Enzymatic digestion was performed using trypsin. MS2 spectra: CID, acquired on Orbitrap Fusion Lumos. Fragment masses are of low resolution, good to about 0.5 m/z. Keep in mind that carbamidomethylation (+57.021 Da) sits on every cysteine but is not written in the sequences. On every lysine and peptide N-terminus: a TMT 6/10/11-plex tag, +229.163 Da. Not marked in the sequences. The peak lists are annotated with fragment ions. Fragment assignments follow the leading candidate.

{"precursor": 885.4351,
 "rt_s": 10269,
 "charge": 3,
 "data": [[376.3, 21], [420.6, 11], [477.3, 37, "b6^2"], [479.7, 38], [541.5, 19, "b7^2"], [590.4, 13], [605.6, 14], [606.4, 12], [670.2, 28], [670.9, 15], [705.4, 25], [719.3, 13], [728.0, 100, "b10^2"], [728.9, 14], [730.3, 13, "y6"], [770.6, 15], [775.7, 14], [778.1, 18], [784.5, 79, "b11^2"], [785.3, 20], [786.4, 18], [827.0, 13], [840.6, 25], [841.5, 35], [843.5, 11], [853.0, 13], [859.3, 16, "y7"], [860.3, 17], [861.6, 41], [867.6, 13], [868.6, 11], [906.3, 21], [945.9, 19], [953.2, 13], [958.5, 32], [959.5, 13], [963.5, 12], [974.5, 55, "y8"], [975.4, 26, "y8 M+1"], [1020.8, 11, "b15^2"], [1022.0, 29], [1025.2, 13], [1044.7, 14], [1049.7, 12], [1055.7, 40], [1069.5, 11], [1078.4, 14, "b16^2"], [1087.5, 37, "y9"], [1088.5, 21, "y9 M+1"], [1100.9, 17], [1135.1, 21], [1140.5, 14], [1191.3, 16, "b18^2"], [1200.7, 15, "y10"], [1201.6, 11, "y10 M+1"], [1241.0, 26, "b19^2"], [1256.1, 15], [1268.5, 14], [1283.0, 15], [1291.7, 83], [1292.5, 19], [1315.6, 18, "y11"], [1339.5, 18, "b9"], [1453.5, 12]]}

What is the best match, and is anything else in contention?
NNHNMLQEEDLIDEDDILVR
Estimated confidence: 99%